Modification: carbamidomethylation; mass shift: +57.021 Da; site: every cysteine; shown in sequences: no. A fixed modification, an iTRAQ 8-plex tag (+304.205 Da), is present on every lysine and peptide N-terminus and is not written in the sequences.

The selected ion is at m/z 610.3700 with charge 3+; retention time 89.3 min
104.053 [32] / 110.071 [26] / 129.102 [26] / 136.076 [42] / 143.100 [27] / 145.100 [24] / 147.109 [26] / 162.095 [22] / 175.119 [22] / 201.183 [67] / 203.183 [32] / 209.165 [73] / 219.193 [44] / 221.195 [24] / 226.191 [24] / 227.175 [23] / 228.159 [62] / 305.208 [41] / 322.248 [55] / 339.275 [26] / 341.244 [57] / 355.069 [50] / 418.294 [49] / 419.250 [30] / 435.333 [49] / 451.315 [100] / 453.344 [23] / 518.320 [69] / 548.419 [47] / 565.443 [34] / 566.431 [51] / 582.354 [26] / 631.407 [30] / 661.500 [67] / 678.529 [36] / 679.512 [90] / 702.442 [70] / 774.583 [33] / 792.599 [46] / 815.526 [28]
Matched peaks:
y1 +K 451.315
y2 +M 582.354
b1 +N 419.250
b2 +V 518.320
b3 +I 631.407
b4 +A 702.442
b5 +L 815.526
imm M 104.053
whole tag 305.208
Proposed peptide: NVIALLDGFMK 90%
Mods: only the fixed ones | Mass error: +7.6 ppm | Matched intensity: 25% | Backbone bonds with an ion: 7 of 10 | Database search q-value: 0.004 | Species: Homo sapiens | Stretches of unproven order: L6-F9

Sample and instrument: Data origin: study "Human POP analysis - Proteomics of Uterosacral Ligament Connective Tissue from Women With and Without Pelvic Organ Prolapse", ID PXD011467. Taxonomy: Homo sapiens. Recorded for this sample: material: uterosacral ligament connective tissue. Digestion enzyme: trypsin. Instrument of acquisition: Q Exactive.